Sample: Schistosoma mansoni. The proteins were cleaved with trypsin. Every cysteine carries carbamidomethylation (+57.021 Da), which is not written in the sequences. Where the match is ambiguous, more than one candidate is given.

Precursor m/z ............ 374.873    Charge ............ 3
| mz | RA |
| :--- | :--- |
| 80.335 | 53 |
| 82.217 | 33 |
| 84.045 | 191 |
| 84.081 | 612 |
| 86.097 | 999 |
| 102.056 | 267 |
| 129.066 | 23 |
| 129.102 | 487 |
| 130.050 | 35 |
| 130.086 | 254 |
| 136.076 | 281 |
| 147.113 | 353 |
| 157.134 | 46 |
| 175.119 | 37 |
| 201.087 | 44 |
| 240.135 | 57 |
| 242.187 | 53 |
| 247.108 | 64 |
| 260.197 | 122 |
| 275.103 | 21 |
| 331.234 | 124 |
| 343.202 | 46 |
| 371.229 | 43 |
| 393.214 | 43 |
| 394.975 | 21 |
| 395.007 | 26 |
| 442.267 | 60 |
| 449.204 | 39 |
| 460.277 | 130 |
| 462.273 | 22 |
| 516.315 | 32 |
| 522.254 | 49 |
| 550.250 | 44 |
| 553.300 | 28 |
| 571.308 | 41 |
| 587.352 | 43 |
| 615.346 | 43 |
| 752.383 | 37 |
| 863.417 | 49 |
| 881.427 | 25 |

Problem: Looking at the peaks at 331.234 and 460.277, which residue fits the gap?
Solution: The match is glutamate (E): gap 129.043, residue mass 129.043.

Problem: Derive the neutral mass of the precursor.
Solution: 1121.597 Da; that is (m/z − 1.00728) times 3.

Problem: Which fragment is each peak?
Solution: 147.113 -> y1 +K, 260.197 -> y2 +I, 331.234 -> y3 +A, 460.277 -> y4 +E, 752.383 -> y6 +YE, 881.427 -> y7 +E, 242.187 -> b2 +LK, 371.229 -> b3 +E, 863.417 -> b7, 129.102 -> y1-H2O, 130.086 -> y1-NH3, 442.267 -> y4-H2O, 571.308 -> y5-H2O, 201.087 -> int EA, 550.250 -> int KEYE, 84.045 -> imm(E-H2O), 84.081 -> imm(K-NH3), 86.097 -> imm(L/I), 102.056 -> imm(E), 136.076 -> imm(Y)

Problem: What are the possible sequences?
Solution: LKEYEEAIK (near certain, 99%)